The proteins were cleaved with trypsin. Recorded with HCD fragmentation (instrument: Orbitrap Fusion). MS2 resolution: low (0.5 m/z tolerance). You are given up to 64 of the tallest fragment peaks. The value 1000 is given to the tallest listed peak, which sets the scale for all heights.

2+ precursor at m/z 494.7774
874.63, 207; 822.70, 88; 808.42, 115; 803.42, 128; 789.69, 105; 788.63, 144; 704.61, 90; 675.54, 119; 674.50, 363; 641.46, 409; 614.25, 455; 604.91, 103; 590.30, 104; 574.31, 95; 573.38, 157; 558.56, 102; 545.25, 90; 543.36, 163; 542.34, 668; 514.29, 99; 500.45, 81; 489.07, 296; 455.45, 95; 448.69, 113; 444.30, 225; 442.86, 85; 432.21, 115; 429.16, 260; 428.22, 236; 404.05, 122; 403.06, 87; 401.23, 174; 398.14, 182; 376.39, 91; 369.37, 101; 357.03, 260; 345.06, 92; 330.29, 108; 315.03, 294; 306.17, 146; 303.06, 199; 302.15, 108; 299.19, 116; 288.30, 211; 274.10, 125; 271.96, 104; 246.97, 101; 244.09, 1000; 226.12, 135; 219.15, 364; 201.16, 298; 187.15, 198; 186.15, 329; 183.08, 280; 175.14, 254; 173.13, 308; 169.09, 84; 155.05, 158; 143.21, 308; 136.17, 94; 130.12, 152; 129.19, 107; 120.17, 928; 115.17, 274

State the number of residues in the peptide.
A total of 9 residues.

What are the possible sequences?
EAFVNALPK [confident]

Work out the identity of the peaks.
mz,ion
244.09,y2
428.22,y4
542.34,y5
641.46,y6
788.63,y7
201.16,b2
226.12,y2-H2O
183.08,b2-H2O
429.16,b4-H2O
614.25,b6-H2O
173.13,a2
120.17,immonium F
543.36,y5 isotope

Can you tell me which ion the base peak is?
At m/z 244.09 the ion is y2, which denotes the last 2 residues (PK), charge 1+.